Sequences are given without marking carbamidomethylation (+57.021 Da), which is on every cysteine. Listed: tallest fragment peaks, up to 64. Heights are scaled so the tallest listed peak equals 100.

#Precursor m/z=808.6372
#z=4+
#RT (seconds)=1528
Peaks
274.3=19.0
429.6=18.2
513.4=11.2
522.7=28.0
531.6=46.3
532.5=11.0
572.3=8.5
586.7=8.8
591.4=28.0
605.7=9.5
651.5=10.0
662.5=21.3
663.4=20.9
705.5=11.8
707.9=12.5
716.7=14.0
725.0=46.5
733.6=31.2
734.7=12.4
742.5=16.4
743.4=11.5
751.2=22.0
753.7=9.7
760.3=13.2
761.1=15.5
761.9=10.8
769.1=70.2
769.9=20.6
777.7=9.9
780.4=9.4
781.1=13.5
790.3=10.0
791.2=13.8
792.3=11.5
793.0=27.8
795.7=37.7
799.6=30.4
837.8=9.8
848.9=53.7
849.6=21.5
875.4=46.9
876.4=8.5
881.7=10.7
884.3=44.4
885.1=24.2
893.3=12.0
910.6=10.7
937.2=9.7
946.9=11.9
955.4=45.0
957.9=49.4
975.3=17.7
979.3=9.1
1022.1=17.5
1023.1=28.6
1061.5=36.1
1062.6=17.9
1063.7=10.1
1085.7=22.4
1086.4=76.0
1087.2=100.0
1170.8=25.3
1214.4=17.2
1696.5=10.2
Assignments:
m/z 274.3: y(2)
m/z 591.4: y(5)
m/z 705.5: y(6)
m/z 893.3: y(8)
m/z 1061.5: y(10)
m/z 531.6: y(10)(2+)
m/z 733.6: y(13)(2+)
m/z 769.1: y(14)(2+)
m/z 955.4: y(17)(2+)
m/z 605.7: b(10)(2+)
m/z 662.5: b(11)(2+)
m/z 742.5: b(12)(2+)
m/z 848.9: b(14)(2+)
m/z 884.3: b(15)(2+)
m/z 957.9: b(16)(2+)
m/z 1022.1: b(17)(2+)
m/z 1086.4: b(18)(2+)
Sequence: DVMQNHLLQMLCLVAM[Oxidation]EKPASTNSDDVR
Chance of being right: 99%
Modified residues: oxidation on M16
Molecular formula: C133H223N39O46S4
Matched intensity: 40%
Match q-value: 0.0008
From protein: Glucose-6-phosphate 1-dehydrogenase (G6PD, P11413)
Position in protein: 258-285
Protein's organism: Homo sapiens
Order not shown by the fragments: D1-M10, L13-V14, P19-A20, S21-T22, S24-D26, V27-R28

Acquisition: The sample was prepared from Homo sapiens. Digestion: trypsin. Instrument = LTQ Orbitrap; fragmentation = CID. The fragment scans are low resolution (about ±0.5 m/z).